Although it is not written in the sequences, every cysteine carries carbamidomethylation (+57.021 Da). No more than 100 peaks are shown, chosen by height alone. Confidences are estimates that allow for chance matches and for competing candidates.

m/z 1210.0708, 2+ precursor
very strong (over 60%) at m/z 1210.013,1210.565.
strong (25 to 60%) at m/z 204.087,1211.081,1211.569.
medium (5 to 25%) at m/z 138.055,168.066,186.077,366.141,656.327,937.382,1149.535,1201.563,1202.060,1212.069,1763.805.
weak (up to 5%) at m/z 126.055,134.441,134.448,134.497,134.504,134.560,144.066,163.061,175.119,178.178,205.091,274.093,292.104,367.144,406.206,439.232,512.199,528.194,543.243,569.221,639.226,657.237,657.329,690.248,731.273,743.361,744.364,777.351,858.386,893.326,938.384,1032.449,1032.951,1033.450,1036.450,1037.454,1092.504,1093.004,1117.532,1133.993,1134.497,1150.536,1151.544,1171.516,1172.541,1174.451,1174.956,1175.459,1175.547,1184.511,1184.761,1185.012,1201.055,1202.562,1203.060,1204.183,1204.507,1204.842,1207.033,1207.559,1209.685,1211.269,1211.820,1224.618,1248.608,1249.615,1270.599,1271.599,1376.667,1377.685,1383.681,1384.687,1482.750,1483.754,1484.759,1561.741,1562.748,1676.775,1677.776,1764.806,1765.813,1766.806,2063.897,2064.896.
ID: GEQDLISN(deam)GQQVLVCNQEGSSR, probability 0.99
Mods: deamidation on N8; Formula: C96H159N31O40S; Theoretical neutral mass: 2418.1081 Da; Error: +7.8 ppm; Intensity explained: 20%; Source protein: ATP-dependent (S)-NAD(P)H-hydrate dehydratase (Naxd, Q9CZ42); Protein's organism: Mus musculus; Measured neutral mass: 2418.127 Da; Order not fixed by the main ion series: G1-L5, G9-Q10, N16-E18, G19-S21
What each peak is:
175.119  y1
406.206  y4
543.243  b5
656.327  b6
657.329  b6 13C
743.361  b7
744.364  b7 13C
777.351  y7
858.386  b8
937.382  y8
938.384  y8 13C
1036.450  y9
1037.454  y9 13C
1149.535  y10
1150.536  y10 13C
1151.544  y10 13C2
1171.516  b11
1172.541  y21-18(2+)
1201.055  parent-18(2+)
1201.563  parent-18(2+) 13C
1202.060  parent-18(2+) 13C2
1202.562  parent-18(2+) 13C3
1248.608  y11
1249.615  y11 13C
1270.599  b12
1271.599  b12 13C
1376.667  y12
1383.681  b13
1384.687  b13 13C
1482.750  b14
1483.754  b14 13C
1484.759  b14 13C2
1561.741  y14
1562.748  y14 13C
1676.775  y15
1677.776  y15 13C
1763.805  y16
1764.806  y16 13C
1765.813  y16 13C2
1766.806  y16 13C3

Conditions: Sample details: organism: Mus musculus; material: brain; treatment: untreated; extract: MAX glycopeptide enrichment. Protein cleavage by trypsin. The measurements used Orbitrap Fusion Lumos as the mass spectrometer and HCD for fragmentation.